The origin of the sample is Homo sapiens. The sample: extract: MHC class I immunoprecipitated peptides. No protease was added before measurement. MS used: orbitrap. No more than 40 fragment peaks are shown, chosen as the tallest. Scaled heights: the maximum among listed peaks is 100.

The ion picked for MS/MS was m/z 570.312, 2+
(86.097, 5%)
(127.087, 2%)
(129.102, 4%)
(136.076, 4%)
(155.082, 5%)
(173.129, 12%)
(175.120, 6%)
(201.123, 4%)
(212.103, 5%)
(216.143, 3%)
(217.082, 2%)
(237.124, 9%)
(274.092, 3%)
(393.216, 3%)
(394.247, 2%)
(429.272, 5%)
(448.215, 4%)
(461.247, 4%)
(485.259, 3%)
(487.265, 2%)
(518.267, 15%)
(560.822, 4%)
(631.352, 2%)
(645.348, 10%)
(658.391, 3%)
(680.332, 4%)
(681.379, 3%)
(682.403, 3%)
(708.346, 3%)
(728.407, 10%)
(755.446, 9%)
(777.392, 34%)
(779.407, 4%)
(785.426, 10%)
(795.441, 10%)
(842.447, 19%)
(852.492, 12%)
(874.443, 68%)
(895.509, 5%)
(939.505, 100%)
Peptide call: TVPGGPIGGQTR, 0.99
Modifications: none | Chemical formula: C48H82N16O16 | Calculated monoisotopic mass: 1138.6095 Da | Cleavages seen: 8 of 11 | Observed mass: 1138.609 Da | Order taken from the database: T1-V2, G9-T11
Labelled peaks:
(86.097, 5%) [Imm-L/I]
(127.087, 2%) [int(PG-CO)]
(129.102, 4%) [?]
(136.076, 4%) [?]
(155.082, 5%) [int(PG)]
(173.129, 12%) [a(2)]
(175.120, 6%) [y(1)]
(201.123, 4%) [b(2)]
(212.103, 5%) [int(PGG)]
(216.143, 3%) [?]
(217.082, 2%) [?]
(237.124, 9%) [?]
(274.092, 3%) [?]
(393.216, 3%) [y(8)^2+]
(394.247, 2%) [?]
(429.272, 5%) [?]
(448.215, 4%) [?]
(461.247, 4%) [y(4)]
(485.259, 3%) [?]
(487.265, 2%) [?]
(518.267, 15%) [y(5)]
(560.822, 4%) [?]
(631.352, 2%) [y(6)]
(645.348, 10%) [?]
(658.391, 3%) [?]
(680.332, 4%) [?]
(681.379, 3%) [?]
(682.403, 3%) [?]
(708.346, 3%) [?]
(728.407, 10%) [y(7)]
(755.446, 9%) [?]
(777.392, 34%) [?]
(779.407, 4%) [?]
(785.426, 10%) [y(8)]
(795.441, 10%) [?]
(842.447, 19%) [y(9)]
(852.492, 12%) [?]
(874.443, 68%) [?]
(895.509, 5%) [?]
(939.505, 100%) [y(10)]